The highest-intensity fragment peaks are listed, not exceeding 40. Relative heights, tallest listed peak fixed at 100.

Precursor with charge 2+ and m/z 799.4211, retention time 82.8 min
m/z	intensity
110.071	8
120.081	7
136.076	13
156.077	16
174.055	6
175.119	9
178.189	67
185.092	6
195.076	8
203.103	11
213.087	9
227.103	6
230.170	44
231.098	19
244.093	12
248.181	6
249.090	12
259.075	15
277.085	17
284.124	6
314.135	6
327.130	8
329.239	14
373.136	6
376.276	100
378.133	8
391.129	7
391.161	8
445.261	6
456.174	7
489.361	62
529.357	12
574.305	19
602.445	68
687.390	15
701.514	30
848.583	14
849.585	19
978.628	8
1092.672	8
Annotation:
376.276,y1+
489.361,y2+
602.445,y3+
701.514,y4+
848.583,y5+
231.098,b2+
378.133,b3+
213.087,b2-H2O+
314.135,b3-CH4SO+
203.103,a2+
244.093,internal EN
249.090,internal EM[Oxidation]-CO
259.075,internal EM[Oxidation]-H2O
277.085,internal EM[Oxidation]
373.136,internal ENE
391.129,internal M[Oxidation]EN
391.161,internal NEF
120.081,imm(F)
230.170,tag ion
Candidate: TEM[Oxidation]ENEFVLIK[TMT6plex]
Reliability: 99%
Mods: oxidation on M3 and a TMT 6/10/11-plex tag on K11
Bonds covered: 7 of 10
Protein match: Keratin, type II cytoskeletal 8 (KRT8, P05787)
Protein positions: 187-197
Protein's organism: Homo sapiens
Measured neutral mass: 1596.828 Da

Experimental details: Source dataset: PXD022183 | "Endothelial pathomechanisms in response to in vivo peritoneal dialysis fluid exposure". Species sampled: Homo sapiens. Micro-dissected arteriolar rings lysed in urea/thiourea/CHAPS buffer, FASP tryptic digestion, TMT 10-plex labelling, pooled, high-pH reverse-phase offline fractionation, low-pH nano-LC-MS/MS with data-dependent top-15 HCD on Orbitrap. Proteins were proteolysed with trypsin. Spectra were acquired by HCD fragmentation; the instrument was Q Exactive.